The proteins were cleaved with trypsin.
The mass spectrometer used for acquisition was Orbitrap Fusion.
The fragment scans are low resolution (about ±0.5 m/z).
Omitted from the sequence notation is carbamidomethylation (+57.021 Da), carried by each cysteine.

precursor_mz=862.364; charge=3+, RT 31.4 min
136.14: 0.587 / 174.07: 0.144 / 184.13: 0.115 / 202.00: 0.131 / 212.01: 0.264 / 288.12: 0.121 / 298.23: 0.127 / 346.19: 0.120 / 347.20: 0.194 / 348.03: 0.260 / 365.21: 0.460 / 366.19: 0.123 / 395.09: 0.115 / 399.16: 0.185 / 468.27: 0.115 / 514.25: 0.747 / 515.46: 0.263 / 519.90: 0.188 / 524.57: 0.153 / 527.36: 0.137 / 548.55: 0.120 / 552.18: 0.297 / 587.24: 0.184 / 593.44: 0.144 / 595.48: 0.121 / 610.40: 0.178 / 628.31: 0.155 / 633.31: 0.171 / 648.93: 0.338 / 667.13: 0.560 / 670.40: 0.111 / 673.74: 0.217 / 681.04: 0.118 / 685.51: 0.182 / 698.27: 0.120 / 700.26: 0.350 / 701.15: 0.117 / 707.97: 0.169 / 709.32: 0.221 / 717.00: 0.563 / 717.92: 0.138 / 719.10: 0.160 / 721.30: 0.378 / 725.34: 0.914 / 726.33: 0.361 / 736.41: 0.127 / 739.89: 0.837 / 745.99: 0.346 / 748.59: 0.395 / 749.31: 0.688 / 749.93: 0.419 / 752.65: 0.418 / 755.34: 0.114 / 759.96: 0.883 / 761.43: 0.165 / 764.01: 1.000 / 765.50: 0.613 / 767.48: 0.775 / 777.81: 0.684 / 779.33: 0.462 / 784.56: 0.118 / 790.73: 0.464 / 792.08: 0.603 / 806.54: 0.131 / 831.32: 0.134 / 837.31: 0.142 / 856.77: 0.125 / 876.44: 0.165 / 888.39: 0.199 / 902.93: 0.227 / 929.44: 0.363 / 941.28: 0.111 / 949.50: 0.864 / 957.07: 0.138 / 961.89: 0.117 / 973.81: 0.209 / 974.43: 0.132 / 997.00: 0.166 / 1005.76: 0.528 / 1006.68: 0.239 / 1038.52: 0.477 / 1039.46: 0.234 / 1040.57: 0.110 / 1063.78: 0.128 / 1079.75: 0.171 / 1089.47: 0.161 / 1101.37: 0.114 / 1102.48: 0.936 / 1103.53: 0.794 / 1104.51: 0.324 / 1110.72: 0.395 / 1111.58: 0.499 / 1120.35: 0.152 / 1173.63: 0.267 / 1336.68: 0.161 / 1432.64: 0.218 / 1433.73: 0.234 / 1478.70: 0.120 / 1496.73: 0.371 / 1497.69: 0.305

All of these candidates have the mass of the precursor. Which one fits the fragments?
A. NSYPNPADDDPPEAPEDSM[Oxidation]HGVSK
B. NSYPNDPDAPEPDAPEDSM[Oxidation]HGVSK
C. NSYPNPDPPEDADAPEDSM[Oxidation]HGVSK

Answer A: NSYPNPADDDPPEAPEDSM[Oxidation]HGVSK.

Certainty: 99%
Assigned peaks:
- y5, 527.36
- y7 +SM[Oxidation], 761.43
- y8 +D, 876.44
- y10 +PE, 1102.48
- y11 +A, 1173.63
- y13++ +PE, 700.26
- y14 +P, 1496.73
- y14++, 749.31
- y15++ +D, 806.54
- y19++, 1005.76
- b2 +NS, 202.00
- b3 +Y, 365.21
- b9, 974.43
- b10 +D, 1089.47
- b15++, 790.73
- b2-H2O, 184.13
- b3-H2O, 347.20
- b12-H2O++, 633.31
- a2, 174.07
- prec-H2O+++, 856.77
- imm(Y), 136.14
- b3 M+1, 366.19
- y10 M+1, 1103.53
- y14 M+1, 1497.69